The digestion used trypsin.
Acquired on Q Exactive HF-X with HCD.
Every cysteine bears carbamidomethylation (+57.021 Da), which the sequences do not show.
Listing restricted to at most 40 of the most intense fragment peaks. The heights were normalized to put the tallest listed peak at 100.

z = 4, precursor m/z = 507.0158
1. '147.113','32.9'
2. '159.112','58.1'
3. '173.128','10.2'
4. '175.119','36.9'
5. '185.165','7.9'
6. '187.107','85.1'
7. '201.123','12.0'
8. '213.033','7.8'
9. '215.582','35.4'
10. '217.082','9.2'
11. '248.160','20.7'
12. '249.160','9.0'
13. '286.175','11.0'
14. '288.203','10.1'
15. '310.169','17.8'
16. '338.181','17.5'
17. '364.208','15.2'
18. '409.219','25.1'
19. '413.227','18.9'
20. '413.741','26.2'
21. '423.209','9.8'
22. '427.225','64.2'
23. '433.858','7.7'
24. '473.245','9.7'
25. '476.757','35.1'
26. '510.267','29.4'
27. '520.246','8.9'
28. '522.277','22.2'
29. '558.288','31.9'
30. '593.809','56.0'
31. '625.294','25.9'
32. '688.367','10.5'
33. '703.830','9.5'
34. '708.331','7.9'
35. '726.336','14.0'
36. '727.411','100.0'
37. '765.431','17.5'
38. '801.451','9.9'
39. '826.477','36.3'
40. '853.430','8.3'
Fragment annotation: y1 (175.119) | internal TD (217.082) | internal AIT (286.175) | b5++ (310.169) | y2 (338.181) | y3 (409.219) | b3 (423.209) | b7++ (427.225) | b8++ (476.757) | y4 (510.267) | b4 (522.277) | b9++ (558.288) | b10++ (593.809) | y5 (625.294) | y6-H2O (708.331) | y6 (726.336)
Likeliest peptide: RHEVPPHVYAITDTAYR
Match probability: 0.99
Not ruled out: none in contention
Calculated monoisotopic mass: 2024.0228 Da; Mass error: +5.6 ppm; Neutral mass: 2024.034 Da